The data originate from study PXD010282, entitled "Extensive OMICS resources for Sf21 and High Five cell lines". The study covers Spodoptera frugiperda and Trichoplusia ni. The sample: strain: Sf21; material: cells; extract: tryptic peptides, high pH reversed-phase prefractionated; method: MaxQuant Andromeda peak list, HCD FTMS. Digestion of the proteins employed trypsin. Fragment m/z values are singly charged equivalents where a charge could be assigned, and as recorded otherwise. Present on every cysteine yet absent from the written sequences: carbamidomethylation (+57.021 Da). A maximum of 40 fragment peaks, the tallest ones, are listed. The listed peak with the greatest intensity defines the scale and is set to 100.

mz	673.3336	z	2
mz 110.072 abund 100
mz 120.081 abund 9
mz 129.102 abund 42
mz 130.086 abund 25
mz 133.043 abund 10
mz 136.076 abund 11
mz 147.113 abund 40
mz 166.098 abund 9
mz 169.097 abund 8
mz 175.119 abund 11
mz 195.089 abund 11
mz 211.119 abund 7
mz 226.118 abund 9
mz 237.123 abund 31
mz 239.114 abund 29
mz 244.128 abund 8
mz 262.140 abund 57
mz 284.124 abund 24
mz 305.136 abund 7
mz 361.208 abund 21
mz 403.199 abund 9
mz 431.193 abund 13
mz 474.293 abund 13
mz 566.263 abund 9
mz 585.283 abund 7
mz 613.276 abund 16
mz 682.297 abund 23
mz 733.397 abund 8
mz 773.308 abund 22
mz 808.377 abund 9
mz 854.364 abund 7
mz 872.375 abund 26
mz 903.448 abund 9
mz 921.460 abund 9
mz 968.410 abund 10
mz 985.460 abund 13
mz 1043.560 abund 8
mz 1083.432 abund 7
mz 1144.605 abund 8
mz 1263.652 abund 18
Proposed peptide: HTQM(+15.99)VCVLVDK
ID confidence: very high, 99%
Runners-up: nothing close
Chemical formula: C56H96N16O18S2 | Theoretical neutral mass: 1344.6530 Da | Explained intensity: 68% | Source protein: Nuclear cap-binding protein subunit 1 (LOC118273997, A0A9R0ENQ1) | Species: Spodoptera frugiperda | Precursor neutral mass: 1344.653 Da | Order not fixed by the main ion series: H1-T2, Q3-V5
Assigned peaks: imm(H) 110.072, y2 262.140, y1-H2O 129.102, y1 147.113, b2 239.114, b7 872.375, y1-NH3 130.086, b6 773.308, y3 361.208, b5 613.276, y4 474.293, b8 985.460, imm(C(cam)) 133.043, b7-CH4SO 808.377, b8-CH4SO 921.460, y9-CH4SO 1043.560, y6 733.397, y2-H2O 244.128, y10-CH4SO 1144.605, a5 585.283, a2 211.119, b7-H2O 854.364